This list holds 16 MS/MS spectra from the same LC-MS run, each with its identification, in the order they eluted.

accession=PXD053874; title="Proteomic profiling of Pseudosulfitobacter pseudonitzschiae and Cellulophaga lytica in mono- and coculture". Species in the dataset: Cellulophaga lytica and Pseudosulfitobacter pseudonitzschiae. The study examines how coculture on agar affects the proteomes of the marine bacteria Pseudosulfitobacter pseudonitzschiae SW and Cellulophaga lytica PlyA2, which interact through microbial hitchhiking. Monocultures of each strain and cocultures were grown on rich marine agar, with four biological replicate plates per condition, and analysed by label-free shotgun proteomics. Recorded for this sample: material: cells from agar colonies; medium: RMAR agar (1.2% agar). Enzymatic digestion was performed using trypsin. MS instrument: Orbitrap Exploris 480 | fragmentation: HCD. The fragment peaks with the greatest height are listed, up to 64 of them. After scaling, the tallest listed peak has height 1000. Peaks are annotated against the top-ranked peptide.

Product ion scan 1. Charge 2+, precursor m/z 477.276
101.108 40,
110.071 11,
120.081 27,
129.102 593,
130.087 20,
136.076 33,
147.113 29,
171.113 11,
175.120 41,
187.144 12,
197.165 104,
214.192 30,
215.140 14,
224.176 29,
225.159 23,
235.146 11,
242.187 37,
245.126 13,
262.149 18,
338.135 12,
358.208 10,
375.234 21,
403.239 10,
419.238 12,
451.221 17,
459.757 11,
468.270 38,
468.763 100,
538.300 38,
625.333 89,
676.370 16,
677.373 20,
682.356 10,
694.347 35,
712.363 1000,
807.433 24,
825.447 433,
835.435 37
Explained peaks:
ion	m/z
y(1) +R	175.12
y(2) +S	262.15
y(3) +I	375.23
y(4) +Y	538.30
y(5) +S	625.33
y(6) +S	712.36
y(7) +I	825.45
b(2) +KI	242.19
y(2)-NH3	245.13
y(3)-NH3	358.21
y(6)-H2O	694.35
y(7)-H2O	807.43
b(2)-H2O	224.18
b(2)-NH3	225.16
a(1)	101.11
a(2)	214.19
precursor-H2O++	468.27
precursor-NH3++	468.76
internal SSY	338.14
internal ISSY	451.22
Imm-Y	136.08
Possible sequences: {"KISSYISR": "near certain"}

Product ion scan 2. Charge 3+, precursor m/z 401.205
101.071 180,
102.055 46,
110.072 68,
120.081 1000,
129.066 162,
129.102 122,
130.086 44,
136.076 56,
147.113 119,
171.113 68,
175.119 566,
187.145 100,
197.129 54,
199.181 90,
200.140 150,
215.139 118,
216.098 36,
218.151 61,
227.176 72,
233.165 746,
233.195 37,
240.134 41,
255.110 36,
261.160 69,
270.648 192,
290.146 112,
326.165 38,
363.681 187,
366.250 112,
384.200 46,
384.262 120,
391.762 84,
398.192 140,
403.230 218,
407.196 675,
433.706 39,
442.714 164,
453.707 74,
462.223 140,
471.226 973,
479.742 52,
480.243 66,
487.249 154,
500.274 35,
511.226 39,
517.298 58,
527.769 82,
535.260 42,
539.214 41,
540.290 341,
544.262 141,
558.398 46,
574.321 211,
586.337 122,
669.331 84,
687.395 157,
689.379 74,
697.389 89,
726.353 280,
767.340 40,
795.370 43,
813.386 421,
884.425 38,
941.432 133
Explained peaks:
ion	m/z
y(1) +R	175.12
y(2) +D	290.15
y(3) +I	403.23
y(4) +H	540.29
y(4)++	270.65
y(5) +E	669.33
y(6) +G	726.35
y(6)++	363.68
y(7) +S	813.39
y(7)++	407.20
y(8) +A	884.43
y(8)++	442.71
y(9)++ +G	471.23
y(10)++ +I	527.77
b(2) +FI	261.16
y(5)-H2O++	326.17
y(7)-H2O	795.37
y(7)-H2O++	398.19
y(8)-H2O++	433.71
y(9)-H2O++	462.22
a(2)	233.17
internal GA-CO	101.07
internal GA	129.07
internal IG	171.11
internal GAS	216.10
Imm-E	102.06
Imm-H	110.07
Imm-F	120.08
Possible sequences: {"FIGASGEHIDR": "near certain"}

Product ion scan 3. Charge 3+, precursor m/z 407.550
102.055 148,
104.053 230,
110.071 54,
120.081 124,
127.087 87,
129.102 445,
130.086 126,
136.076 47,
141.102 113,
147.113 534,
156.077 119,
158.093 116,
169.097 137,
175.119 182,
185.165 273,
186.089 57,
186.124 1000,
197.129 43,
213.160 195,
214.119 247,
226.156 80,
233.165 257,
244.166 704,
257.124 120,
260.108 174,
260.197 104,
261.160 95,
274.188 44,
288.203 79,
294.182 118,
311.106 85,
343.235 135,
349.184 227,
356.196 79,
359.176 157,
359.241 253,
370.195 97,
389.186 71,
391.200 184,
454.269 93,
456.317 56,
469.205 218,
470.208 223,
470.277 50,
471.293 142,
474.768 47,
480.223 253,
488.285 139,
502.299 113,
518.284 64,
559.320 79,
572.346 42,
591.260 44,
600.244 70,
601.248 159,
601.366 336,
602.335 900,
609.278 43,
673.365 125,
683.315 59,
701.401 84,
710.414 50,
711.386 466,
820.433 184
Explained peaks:
ion	m/z
y(1) +R	175.12
y(2) +L	288.20
y(3) +A	359.24
y(4) +E	488.29
y(5) +A	559.32
y(6) +N	673.37
y(7) +F	820.43
y(8)++ +K	474.77
y(9)++ +S	518.28
b(2) +NA	186.09
y(4)-H2O	470.28
a(2)	158.09
Imm-E	102.06
Imm-F	120.08
Possible sequences: {"NASKFNAEALR": "very likely"}
Probable second peptide in the scan: NVMQVPK [z=2] - y(1) 147.11, b(2) 214.12, y(2) 244.17, y(3) 343.24, y(4) 471.29, y(5) 602.34, y(6) 701.40

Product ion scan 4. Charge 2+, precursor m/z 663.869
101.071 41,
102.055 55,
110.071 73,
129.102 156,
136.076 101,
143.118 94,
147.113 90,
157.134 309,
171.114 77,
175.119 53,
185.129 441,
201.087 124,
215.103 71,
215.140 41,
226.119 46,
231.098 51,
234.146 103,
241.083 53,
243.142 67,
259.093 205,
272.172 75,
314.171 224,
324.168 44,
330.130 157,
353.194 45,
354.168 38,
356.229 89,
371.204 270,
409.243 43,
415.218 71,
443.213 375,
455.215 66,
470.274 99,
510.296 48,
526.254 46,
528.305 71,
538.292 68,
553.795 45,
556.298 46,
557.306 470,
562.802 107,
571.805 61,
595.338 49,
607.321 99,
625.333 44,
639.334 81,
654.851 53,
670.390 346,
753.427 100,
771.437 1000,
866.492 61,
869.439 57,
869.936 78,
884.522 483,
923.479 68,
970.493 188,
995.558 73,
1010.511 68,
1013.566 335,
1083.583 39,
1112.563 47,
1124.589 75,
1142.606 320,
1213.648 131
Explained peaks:
ion	m/z
y(1) +K	147.11
y(2) +S	234.15
y(3) +H	371.20
y(4) +V	470.27
y(5) +S	557.31
y(6) +I	670.39
y(7) +T	771.44
y(8) +I	884.52
y(9) +E	1013.57
y(10) +E	1142.61
y(10)++	571.81
y(11) +A	1213.65
y(11)++	607.32
b(2) +LA	185.13
b(3) +E	314.17
b(4) +E	443.21
b(5) +I	556.30
y(1)-H2O	129.10
y(3)-H2O	353.19
y(7)-H2O	753.43
y(9)-H2O	995.56
y(10)-H2O	1124.59
y(10)-H2O++	562.80
b(5)-H2O	538.29
b(6)-H2O	639.33
a(2)	157.13
a(4)	415.22
a(5)	528.31
internal AE	201.09
internal IT	215.14
internal EE-CO	231.10
internal EE-H2O	241.08
internal EE	259.09
internal SVH	324.17
internal AEE	330.13
Imm-E	102.06
Imm-H	110.07
Possible sequences: {"LAEEITISVHSK": "near certain"}

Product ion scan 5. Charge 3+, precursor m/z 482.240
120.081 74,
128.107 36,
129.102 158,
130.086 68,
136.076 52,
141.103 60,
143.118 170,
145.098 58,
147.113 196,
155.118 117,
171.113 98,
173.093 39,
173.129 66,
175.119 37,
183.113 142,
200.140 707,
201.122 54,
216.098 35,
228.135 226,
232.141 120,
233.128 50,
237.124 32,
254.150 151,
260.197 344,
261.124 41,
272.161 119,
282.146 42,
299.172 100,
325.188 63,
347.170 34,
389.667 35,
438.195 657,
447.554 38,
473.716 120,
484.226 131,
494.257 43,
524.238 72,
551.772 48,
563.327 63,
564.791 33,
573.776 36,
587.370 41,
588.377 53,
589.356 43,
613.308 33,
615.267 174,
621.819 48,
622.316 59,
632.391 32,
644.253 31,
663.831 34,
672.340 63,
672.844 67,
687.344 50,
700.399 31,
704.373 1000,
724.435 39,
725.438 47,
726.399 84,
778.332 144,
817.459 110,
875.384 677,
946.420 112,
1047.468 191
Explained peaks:
ion	m/z
y(1) +R	175.12
y(2) +G	232.14
y(3) +D	347.17
y(4) +H	484.23
y(5) +M	615.27
y(6) +Y	778.33
y(6)++	389.67
y(7) +P	875.38
y(7)++	438.20
y(8) +A	946.42
y(8)++	473.72
y(9) +T	1047.47
y(9)++	524.24
y(10)++ +V	573.78
b(2) +NI	228.14
b(3) +A	299.17
b(3)-NH3	282.15
a(2)	200.14
internal AV-CO	143.12
internal TA-CO	145.10
internal AV	171.11
internal TA	173.09
internal VT-CO	173.13
internal VT-H2O	183.11
internal VT	201.12
internal PY-CO	233.13
internal AVT-H2O	254.15
internal PY	261.12
internal AVT	272.16
internal PYMHD	644.25
Imm-Y	136.08
Possible sequences: {"NIAVTAPYMHDGR": "near certain"}

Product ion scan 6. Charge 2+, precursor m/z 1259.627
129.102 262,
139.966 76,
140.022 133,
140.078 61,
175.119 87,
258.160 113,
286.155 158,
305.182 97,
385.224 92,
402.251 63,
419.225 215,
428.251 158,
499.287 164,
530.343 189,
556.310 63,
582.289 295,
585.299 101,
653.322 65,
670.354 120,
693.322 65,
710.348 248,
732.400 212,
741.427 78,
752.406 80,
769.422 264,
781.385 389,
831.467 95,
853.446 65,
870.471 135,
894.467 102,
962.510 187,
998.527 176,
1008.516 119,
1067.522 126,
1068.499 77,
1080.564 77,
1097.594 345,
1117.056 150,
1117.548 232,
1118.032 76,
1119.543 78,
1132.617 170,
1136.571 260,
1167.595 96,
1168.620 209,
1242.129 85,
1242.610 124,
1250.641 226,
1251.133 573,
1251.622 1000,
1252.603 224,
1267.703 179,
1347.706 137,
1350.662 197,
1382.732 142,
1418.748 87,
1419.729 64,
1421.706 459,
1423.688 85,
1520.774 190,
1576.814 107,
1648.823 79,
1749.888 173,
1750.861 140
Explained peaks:
ion	m/z
y(1) +R	175.12
y(3) +QV	402.25
y(4) +K	530.34
y(6) +SD	732.40
y(7) +V	831.47
y(8) +M	962.51
y(10) +GI	1132.62
y(12) +SQ	1347.71
y(13) +A	1418.75
y(15) +GT	1576.81
y(20)++	1067.52
y(21)++ +V	1117.06
b(2) +WV	286.16
b(3) +V	385.22
a(2)	258.16
Possible sequences: {"WVVANDEQGTASQGIMVSDKQVR": "near certain"}

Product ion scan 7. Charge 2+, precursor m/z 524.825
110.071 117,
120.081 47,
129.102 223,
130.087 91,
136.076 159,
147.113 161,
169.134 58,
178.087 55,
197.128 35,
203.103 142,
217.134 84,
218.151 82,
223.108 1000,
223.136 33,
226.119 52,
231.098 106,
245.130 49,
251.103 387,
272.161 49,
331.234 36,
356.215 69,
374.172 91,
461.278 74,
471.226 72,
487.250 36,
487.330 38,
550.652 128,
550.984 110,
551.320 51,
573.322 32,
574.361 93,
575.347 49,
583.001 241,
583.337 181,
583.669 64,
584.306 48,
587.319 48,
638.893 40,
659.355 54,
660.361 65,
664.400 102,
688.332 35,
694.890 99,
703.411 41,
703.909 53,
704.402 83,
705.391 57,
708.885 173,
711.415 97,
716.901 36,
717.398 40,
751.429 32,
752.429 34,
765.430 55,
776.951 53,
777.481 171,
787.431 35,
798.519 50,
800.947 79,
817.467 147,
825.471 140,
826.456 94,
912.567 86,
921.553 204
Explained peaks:
ion	m/z
y(1) +K	147.11
y(4) +EFK	551.32
y(5) +L	664.40
y(6) +L	777.48
b(3) +TGI	272.16
y(1)-H2O	129.10
y(1)-NH3	130.09
Imm-F	120.08
Possible sequences: {"TGILLEFKK": "very likely"}

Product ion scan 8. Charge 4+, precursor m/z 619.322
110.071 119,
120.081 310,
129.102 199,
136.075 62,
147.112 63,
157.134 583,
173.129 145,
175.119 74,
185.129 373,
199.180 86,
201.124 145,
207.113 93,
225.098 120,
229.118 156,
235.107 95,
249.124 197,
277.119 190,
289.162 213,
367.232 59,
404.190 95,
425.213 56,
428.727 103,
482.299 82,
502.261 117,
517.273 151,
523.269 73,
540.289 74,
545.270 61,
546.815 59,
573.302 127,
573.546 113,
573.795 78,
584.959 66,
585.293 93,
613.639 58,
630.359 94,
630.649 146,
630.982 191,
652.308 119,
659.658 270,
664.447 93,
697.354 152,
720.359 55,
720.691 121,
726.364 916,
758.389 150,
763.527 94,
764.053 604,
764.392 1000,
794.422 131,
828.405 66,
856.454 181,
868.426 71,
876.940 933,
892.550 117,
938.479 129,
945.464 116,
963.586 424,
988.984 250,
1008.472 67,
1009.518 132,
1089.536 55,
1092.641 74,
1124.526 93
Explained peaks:
ion	m/z
y(1) +R	175.12
y(2) +N	289.16
y(4) +AY	523.27
y(5) +E	652.31
y(13)++	828.41
y(14)++ +P	876.94
y(14)+++	584.96
y(15)++ +H	945.46
y(15)+++	630.65
y(16)++ +S	988.98
y(16)+++	659.66
y(17)+++ +I	697.35
y(18)+++ +S	726.36
y(19)+++ +I	764.05
b(2) +AL	185.13
y(7)-H2O++	425.21
y(14)-NH3++	868.43
b(4)-H2O	367.23
a(2)	157.13
internal IS-CO	173.13
internal IS	201.12
internal AY-CO	207.11
internal SH	225.10
internal AY	235.11
Imm-H	110.07
Imm-F	120.08
Imm-Y	136.08
y(14)+++ M+1	585.29
y(15)+++ M+1	630.98
y(19)+++ M+1	764.39
Possible sequences: {"ALISISHPNFREELSKEAYNR": "very likely"}

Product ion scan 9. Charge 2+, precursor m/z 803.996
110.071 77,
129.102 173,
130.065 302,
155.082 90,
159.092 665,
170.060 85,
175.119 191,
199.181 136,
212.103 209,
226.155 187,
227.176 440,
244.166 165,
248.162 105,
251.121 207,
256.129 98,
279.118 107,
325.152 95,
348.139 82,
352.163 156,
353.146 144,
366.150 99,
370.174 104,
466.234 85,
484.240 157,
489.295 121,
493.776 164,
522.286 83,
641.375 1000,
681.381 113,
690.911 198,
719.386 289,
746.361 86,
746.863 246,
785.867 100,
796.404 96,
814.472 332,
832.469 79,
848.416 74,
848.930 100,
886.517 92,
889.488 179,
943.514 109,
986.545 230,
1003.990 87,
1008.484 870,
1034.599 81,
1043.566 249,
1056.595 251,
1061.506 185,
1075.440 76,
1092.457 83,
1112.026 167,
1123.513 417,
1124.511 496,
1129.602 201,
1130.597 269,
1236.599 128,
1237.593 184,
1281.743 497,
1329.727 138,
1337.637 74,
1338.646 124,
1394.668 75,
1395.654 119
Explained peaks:
ion	m/z
y(2) +TK	248.16
y(7)	814.47
y(8) +E	943.51
y(9) +L	1056.60
y(11) +PK	1281.74
y(11)++	641.38
y(12)++ +V	690.91
b(2) +LL	227.18
y(1)-H2O	129.10
a(2)	199.18
Possible sequences: {"LLVPKLEPILNETK": "very likely"}
Probable second peptide in the scan: WTDFYHNQWSGPGLTEWKR [z=3] - y(1) 175.12, y(3) 489.30, y(5) 719.39, y(6) 832.47, y(7) 889.49, y(8) 986.55, y(9) 1043.57, b(8) 1092.46, y(10) 1130.60

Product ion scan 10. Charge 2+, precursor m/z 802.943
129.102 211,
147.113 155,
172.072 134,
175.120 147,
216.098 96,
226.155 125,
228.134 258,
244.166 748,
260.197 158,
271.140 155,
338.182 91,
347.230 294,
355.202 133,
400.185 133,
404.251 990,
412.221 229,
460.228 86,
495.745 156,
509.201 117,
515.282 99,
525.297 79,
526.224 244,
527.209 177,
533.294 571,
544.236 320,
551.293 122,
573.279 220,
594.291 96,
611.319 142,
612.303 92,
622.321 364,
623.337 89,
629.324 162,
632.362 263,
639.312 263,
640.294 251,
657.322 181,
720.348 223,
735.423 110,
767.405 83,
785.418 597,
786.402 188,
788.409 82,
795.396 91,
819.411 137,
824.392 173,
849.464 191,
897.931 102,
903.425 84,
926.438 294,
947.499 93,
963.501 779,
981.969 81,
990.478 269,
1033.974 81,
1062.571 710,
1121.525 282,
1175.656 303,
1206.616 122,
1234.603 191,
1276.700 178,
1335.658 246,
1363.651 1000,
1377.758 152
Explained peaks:
ion	m/z
y(1) +R	175.12
y(2) +Y	338.18
y(4) +NV	551.29
y(5) +A	622.32
y(6) +I	735.42
y(7) +N	849.46
y(8) +N	963.50
y(9) +V	1062.57
y(10) +L	1175.66
y(11) +T	1276.70
y(12) +T	1377.76
b(2) +IN	228.13
b(4)-H2O	412.22
b(5)-H2O	525.30
Possible sequences: {"INTTLVNNIANVYR": "near certain"}
Probable second peptide in the scan: RNEIFQMAMLEPK [z=2] - y(1) 147.11, y(2) 244.17, b(6) 788.41, y(7) 819.41, b(8) 990.48, b(9) 1121.53, b(10) 1234.60, b(11) 1363.65

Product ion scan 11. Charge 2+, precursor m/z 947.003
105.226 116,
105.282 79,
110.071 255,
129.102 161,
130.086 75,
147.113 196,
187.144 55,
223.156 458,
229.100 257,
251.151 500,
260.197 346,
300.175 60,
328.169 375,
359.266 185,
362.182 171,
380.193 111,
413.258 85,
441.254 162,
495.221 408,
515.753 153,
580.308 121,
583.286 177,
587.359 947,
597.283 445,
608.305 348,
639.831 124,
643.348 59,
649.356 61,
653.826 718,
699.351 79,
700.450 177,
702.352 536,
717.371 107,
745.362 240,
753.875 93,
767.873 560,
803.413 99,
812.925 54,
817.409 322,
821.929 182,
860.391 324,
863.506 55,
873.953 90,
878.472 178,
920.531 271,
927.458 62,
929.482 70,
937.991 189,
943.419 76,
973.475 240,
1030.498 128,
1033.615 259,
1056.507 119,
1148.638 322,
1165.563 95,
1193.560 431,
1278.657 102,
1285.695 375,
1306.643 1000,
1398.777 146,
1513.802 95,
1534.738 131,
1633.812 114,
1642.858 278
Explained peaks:
ion	m/z
y(1) +K	147.11
y(2) +I	260.20
y(3) +V	359.27
y(5) +PM	587.36
y(6) +L	700.45
y(7) +Y	863.51
y(8) +G	920.53
y(9) +L	1033.62
y(10) +D	1148.64
y(11) +H	1285.70
y(11)++	643.35
y(12) +L	1398.78
y(13) +D	1513.80
y(14) +E	1642.86
y(14)++	821.93
y(15)++ +I	878.47
b(2) +HI	251.15
b(3) +E	380.19
b(4) +D	495.22
b(5) +L	608.31
b(6) +H	745.36
b(7) +D	860.39
b(8) +L	973.48
b(9) +G	1030.50
b(9)++	515.75
b(10) +Y	1193.56
b(10)++	597.28
b(11) +L	1306.64
b(11)++	653.83
b(12)++ +P	702.35
b(13) +M	1534.74
b(13)++	767.87
b(14) +V	1633.81
b(14)++	817.41
b(15)++ +I	873.95
y(1)-H2O	129.10
y(1)-NH3	130.09
y(14)-H2O++	812.93
b(3)-H2O	362.18
a(2)	223.16
a(5)	580.31
a(6)	717.37
a(10)	1165.56
a(11)	1278.66
precursor-H2O++	937.99
internal PM	229.10
internal PMV	328.17
internal LPMV	441.25
Imm-H	110.07
Possible sequences: {"HIEDLHDLGYLPMVIK": "near certain"}

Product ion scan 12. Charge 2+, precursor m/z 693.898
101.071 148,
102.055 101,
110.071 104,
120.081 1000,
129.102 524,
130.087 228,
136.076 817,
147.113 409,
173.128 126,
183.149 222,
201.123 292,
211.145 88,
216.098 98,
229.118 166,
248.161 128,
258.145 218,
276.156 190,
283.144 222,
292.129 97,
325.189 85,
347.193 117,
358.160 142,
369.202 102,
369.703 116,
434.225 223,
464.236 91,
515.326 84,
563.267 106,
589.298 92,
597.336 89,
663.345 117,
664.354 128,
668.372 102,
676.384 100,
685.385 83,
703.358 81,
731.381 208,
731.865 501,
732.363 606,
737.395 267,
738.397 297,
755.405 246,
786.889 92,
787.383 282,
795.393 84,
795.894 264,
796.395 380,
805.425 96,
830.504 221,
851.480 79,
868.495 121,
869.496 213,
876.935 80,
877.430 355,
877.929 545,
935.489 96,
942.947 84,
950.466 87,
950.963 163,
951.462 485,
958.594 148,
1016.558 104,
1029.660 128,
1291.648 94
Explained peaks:
ion	m/z
y(1) +K	147.11
y(2) +T	248.16
y(7)	830.50
y(8) +K	958.59
b(2) +DL	229.12
b(3) +E	358.16
y(1)-H2O	129.10
y(1)-NH3	130.09
a(2)	201.12
precursor-NH3++	685.39
Imm-Q	101.07
Imm-E	102.06
Possible sequences: {"DLEAKVLEQLTK": "very likely"}
Probable second peptide in the scan: NTKGPVASIFYQGLDRAGESIESAEK [z=4] - b(2) 216.10, y(2) 276.16, y(3) 347.19, y(4) 434.23, y(5) 563.27, b(6) 597.34, b(7) 668.37, b(8) 755.41, b(9) 868.50

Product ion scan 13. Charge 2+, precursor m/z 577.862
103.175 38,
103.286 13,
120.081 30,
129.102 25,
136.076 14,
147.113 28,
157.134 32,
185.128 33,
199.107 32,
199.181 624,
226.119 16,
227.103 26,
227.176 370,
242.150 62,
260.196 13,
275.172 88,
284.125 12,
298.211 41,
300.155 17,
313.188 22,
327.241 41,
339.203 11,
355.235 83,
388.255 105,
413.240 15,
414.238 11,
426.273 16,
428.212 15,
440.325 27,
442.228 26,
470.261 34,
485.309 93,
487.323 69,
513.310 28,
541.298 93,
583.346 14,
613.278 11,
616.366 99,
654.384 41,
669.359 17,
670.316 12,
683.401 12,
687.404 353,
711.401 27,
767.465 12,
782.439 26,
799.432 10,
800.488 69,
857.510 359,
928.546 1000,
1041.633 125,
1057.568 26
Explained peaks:
ion	m/z
y(1) +K	147.11
y(3) +GA	275.17
y(4) +I	388.26
y(5) +V	487.32
y(6) +E	616.37
y(7) +A	687.40
y(8) +I	800.49
y(9) +G	857.51
y(10) +A	928.55
y(11) +L	1041.63
b(2) +IL	227.18
b(3) +A	298.21
b(4) +G	355.24
b(8)	767.47
y(1)-H2O	129.10
a(2)	199.18
a(4)	327.24
internal LA-CO	157.13
internal LA	185.13
internal LAG	242.15
internal AEV	300.16
internal AGIA	313.19
internal IAEV	413.24
Possible sequences: {"ILAGIAEVIGAK": "near certain"}

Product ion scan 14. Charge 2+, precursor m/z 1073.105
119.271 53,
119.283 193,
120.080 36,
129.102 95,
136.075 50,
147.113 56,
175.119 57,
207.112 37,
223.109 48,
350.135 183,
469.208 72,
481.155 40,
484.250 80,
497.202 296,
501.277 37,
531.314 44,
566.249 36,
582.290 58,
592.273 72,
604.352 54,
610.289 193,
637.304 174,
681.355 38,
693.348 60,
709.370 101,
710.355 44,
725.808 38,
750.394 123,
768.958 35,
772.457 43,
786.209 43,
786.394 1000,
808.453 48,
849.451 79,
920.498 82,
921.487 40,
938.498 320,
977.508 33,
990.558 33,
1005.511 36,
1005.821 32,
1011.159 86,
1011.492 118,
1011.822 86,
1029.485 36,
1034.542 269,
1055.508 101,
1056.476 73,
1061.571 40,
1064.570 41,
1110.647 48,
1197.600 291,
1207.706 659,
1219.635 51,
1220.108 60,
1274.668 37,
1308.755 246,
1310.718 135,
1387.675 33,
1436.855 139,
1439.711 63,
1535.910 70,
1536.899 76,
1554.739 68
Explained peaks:
ion	m/z
y(1) +K	147.11
y(5)	531.31
y(7) +QL	772.46
y(11)	1110.65
y(12) +P	1207.71
y(12)++	604.35
y(13) +T	1308.76
y(14) +K	1436.86
y(15) +V	1535.91
b(3) +SFD	350.14
b(4) +F	497.20
b(5) +I	610.29
b(8) +VKT	938.50
b(12)	1274.67
y(1)-H2O	129.10
b(5)-H2O	592.27
b(8)-H2O	920.50
a(2)	207.11
a(4)	469.21
a(5)	582.29
Imm-F	120.08
Possible sequences: {"SFDFIVKTPPAAVQLLEAAK": "near certain"}

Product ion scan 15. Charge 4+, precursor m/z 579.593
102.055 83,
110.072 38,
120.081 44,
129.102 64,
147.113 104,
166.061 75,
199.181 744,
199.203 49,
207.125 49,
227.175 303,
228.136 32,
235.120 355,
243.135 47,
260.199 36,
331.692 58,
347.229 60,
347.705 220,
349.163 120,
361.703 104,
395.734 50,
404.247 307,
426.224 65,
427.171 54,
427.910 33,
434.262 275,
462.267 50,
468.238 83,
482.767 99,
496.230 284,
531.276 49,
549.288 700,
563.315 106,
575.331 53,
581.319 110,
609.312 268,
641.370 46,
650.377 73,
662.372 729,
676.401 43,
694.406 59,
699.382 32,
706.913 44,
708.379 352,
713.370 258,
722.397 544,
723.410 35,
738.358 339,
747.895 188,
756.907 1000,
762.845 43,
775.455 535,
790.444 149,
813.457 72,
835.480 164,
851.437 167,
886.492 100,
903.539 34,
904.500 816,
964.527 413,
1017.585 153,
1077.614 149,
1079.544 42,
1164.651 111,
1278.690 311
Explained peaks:
ion	m/z
y(4)	462.27
y(5) +T	563.32
y(6) +L	676.40
y(7) +N	790.44
y(8) +I	903.54
b(2)++ +KK	129.10
b(12)++	650.38
b(13)++ +I	706.91
y(8)-NH3	886.49
b(12)-H2O++	641.37
precursor-NH3++++	575.33
Imm-F	120.08
Possible sequences: {"KKPFLQSALAQSIINLTSLSR": "very likely"}
Probable second peptide in the scan: ILPHNFIELIDSSIK [z=3] - y(1) 147.11, b(2) 227.18, y(2) 260.20, y(3) 347.23, y(4) 434.26, y(5) 549.29, y(6) 662.37, b(6) 722.40, y(7) 775.46, b(7) 835.48, y(8) 904.50, b(8) 964.53, y(9) 1017.59, b(9) 1077.61, y(10) 1164.65, y(11) 1278.69

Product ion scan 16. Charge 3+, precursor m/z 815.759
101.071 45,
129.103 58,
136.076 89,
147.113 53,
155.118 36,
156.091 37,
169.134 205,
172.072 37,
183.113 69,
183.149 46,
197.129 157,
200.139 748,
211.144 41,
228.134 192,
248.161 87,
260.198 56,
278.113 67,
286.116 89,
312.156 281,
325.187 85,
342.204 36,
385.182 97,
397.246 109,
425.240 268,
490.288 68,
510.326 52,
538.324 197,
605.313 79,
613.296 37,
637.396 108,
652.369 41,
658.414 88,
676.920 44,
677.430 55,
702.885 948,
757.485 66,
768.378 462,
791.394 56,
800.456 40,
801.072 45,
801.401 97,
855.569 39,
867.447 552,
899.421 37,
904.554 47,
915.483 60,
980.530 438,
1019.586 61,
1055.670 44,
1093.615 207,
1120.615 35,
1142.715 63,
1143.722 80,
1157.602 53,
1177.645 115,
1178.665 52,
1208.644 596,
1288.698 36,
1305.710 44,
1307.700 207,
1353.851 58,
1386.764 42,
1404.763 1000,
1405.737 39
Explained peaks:
ion	m/z
y(1) +K	147.11
y(2) +L	260.20
y(6)	658.41
y(7) +V	757.49
y(8) +F	904.55
y(9) +D	1019.59
y(11) +GT	1177.65
y(12) +Q	1305.71
b(2) +NG	172.07
b(3) +N	286.12
b(4) +V	385.18
b(6) +ID	613.30
b(9) +ASQ	899.42
y(1)-H2O	129.10
y(22)-NH3++	1157.60
Imm-Q	101.07
Possible sequences: {"NGNVIDASQIQQGTDFVAEVVLK": "very likely"}
Probable second peptide in the scan: NLPVDLLVYDLETK [z=2] - b(2) 228.13, y(2) 248.16, b(3) 325.19, y(4) 490.29, y(5) 605.31, b(6) 652.37, y(6) 768.38, y(7) 867.45, y(8) 980.53, y(9) 1093.62, y(10) 1208.64, y(12) 1404.76